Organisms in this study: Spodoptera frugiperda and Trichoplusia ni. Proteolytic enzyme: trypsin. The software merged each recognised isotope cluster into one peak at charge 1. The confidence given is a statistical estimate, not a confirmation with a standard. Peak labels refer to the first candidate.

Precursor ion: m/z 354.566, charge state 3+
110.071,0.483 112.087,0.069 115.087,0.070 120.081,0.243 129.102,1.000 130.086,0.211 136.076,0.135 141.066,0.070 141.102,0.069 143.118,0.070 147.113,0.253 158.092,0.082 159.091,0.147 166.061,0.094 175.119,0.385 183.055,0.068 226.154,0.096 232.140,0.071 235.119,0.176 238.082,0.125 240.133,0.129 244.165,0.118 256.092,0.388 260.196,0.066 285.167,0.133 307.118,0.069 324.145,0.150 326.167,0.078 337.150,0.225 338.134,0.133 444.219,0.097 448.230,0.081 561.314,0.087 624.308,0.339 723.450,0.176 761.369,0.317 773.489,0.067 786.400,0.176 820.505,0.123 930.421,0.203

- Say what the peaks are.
  147.113: y1 +K
260.196: y2 +L
244.165: y4 2+ +NI
723.450: y6 +HV
820.505: y7 +P
129.102: y1-H2O
130.086: y1-NH3
448.230: int PHVN
561.314: int PHVNI
110.071: H immonium

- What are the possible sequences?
  LKPHVNILK - almost certain

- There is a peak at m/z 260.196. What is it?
  The m/z 260.196 peak is y2, meaning the last 2 residues (LK), charge 1+.

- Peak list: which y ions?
  y1, y2, y4, y6 and y7.

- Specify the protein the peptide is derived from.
  SFRICE_007217 (SFRICE_007217, A0A2H1VM78, Spodoptera frugiperda), residues 624 to 632; it is shared, with other genes numbering 1.

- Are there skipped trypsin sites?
  Missed sites: 0.